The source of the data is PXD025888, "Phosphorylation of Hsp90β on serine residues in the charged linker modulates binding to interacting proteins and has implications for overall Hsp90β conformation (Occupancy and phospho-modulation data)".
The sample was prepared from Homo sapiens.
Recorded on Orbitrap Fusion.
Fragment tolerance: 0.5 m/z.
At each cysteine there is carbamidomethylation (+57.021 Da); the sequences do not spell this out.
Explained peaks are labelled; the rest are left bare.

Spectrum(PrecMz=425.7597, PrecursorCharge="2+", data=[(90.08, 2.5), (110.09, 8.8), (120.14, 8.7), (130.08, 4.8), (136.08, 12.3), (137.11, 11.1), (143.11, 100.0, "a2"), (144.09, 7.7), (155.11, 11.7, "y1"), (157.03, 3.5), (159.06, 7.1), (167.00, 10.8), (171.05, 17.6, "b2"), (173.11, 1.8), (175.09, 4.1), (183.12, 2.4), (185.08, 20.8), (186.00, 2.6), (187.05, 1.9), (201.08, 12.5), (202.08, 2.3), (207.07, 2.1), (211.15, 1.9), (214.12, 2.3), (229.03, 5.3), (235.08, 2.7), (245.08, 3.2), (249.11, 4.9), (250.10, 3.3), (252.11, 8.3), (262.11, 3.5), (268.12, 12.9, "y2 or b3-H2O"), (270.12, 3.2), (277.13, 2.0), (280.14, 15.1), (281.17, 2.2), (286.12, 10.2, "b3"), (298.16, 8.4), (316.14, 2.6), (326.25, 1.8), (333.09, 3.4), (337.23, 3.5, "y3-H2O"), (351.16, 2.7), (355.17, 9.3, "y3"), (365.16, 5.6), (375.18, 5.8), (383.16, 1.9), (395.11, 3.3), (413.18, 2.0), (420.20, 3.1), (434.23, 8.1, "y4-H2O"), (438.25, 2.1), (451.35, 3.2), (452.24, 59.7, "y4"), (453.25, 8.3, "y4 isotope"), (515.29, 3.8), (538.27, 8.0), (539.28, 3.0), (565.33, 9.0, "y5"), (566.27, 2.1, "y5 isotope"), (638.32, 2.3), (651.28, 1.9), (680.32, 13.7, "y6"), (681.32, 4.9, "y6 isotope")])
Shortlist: {"GLDIPSIK(+8)": "secure"}
Modifications: a heavy SILAC label on K8
Monoisotopic mass: 849.5051 Da
Error: -0.3 ppm
Explained intensity: 52%
Bonds covered: 5 of 7
Protein match: ATP-dependent RNA helicase DDX42 (DDX42, Q86XP3)
Residues: 561-568
Organism: Homo sapiens
Residues whose order the peaks leave open: G1-L2, S6-I7